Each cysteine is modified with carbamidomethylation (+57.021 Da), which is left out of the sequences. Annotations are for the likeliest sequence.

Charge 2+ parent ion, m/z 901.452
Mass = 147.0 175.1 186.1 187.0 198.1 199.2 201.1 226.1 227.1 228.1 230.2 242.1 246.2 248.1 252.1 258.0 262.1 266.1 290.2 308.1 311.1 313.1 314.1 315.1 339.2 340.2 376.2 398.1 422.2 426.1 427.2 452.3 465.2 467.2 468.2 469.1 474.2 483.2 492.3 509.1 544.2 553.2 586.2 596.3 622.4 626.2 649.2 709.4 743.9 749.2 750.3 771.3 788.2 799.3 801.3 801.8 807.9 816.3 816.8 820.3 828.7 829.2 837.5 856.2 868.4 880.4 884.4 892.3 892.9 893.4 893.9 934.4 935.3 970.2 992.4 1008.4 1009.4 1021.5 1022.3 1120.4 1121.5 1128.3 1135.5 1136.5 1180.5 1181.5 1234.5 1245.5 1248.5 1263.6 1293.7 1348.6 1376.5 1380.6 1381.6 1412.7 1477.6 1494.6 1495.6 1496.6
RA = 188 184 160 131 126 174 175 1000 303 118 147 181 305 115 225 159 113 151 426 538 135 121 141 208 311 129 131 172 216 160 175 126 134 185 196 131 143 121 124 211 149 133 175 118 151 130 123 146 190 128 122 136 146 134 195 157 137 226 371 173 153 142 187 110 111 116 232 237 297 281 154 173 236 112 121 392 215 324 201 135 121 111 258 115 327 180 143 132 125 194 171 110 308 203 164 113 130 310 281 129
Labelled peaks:
147.0	y1
262.1	y2
1008.4	y7
1180.5	y9
1293.7	y10
1380.6	y11
1494.6	y12
816.8	y13++
308.1	b3
422.2	b4
509.1	b5
622.4	b6
1477.6	y12-NH3
290.2	b3-H2O
892.3	precursor-H2O++
1009.4	y7 iso1
1181.5	y9 iso1
1381.6	y11 iso1
1495.6	y12 iso1
Leading candidate: GIHNSIGDYRWQLDK - 99%
Modifications: none
Formula: C80H120N24O24
Bond coverage: 8 of 14
Source protein: Desmoplakin (DSP, P15924)
Position in protein: 223-237
Observed mass: 1800.889 Da

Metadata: The sample comes from Homo sapiens. Pilot clinical proteomics study testing whether proteins measured in residual ThinPrep cervical cytology samples (notably MCM3 and EVPL) can discriminate women with no lesion (NILM), ASC-US and low-grade lesion or worse (≥LSIL). These runs are the label-free DDA shotgun analyses of individual patient ThinPrep samples, measured in monthly batches on two Orbitrap instruments; targeted PRM was used for quantification. Cleavage enzyme: trypsin. Fragment m/z values are accurate only to about 0.5.